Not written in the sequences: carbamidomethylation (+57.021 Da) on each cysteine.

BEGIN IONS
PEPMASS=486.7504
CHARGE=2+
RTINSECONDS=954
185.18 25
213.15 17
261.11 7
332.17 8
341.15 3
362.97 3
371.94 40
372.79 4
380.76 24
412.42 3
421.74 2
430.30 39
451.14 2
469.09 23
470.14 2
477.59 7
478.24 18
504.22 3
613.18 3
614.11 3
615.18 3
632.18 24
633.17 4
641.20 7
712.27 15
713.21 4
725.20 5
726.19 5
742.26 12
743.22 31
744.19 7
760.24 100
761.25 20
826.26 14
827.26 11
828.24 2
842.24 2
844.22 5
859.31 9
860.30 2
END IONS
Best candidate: IVQM(+31.99)HANK
Assignment confidence: 0.90
Modified residues: dioxidation on M4; Monoisotopic mass: 971.4859 Da; Precursor error: +0.4 ppm; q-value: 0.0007; Protein: Elongation factor G (fusA, P0A6N0); Taxon: Escherichia coli; Neutral mass: 971.486 Da; Order not fixed by the main ion series: none
Peak labels:
mz,ion
185.18,a2
213.15,b2
261.11,y2
332.17,y3
341.15,b3
380.76,y6(2+)
430.30,y7(2+)
451.14,y4-H2O
469.09,y4
470.14,y4 13C
504.22,b4
613.18,a5
615.18,y5-NH3
632.18,y5
633.17,y5 13C
641.20,b5
712.27,b6
713.21,b6 13C
742.26,y6-H2O
743.22,y6-NH3
744.19,y6-NH3 13C
760.24,y6
761.25,y6 13C
826.26,b7
842.24,y7-NH3
859.31,y7
860.30,y7 13C

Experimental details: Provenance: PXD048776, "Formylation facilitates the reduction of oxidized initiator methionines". The sample material stems from Escherichia coli. Recorded for this sample: method: C18 nanoLC, Orbitrap Fusion Lumos, positive mode, DDA CID. Cleavage enzyme: trypsin. Fragmentation | CID. Low-resolution MS/MS; allow 0.5 m/z on fragment masses.